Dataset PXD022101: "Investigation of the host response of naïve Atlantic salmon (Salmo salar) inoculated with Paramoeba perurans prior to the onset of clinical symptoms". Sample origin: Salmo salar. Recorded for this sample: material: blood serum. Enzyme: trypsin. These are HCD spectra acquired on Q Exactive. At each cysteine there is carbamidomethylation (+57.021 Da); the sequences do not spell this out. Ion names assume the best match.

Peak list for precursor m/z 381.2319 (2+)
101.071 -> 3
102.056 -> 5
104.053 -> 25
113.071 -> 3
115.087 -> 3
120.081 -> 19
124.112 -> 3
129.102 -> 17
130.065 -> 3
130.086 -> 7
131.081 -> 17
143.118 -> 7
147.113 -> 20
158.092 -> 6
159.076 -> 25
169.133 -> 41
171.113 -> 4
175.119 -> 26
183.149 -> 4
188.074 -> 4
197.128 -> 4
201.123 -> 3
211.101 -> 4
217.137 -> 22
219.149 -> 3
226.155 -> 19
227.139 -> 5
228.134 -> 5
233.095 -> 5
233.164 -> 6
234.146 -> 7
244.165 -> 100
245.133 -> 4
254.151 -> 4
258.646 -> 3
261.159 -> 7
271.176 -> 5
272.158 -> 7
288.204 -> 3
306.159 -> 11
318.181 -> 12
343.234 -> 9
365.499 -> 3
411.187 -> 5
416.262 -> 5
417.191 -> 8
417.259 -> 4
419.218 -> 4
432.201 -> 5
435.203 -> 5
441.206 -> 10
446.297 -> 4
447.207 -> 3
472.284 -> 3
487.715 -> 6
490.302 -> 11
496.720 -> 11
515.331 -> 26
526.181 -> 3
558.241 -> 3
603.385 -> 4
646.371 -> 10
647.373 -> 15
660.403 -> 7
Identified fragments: 147.113 = y1, 244.165 = y2, 343.234 = y3, 490.302 = y4, 603.385 = y5, 660.403 = y6, 159.076 = b2, 272.158 = b3, 129.102 = y1-H2O, 130.086 = y1-NH3, 226.155 = y2-H2O, 227.139 = y2-NH3, 254.151 = b3-H2O, 131.081 = a2, 318.181 = internal GLF, 120.081 = immonium F
Candidate peptides:
* TGLFVPK	0.99
Modifications: none
Elemental formula: C37H60N8O9
Monoisotopic mass: 760.4483 Da
Mass error: +1.2 ppm
Explained intensity: 44%
Cleavages seen: 6 of 6
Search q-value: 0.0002
Protein: Uncharacterized protein isoform X1 (LOC106578645, A0A1S3NCL7)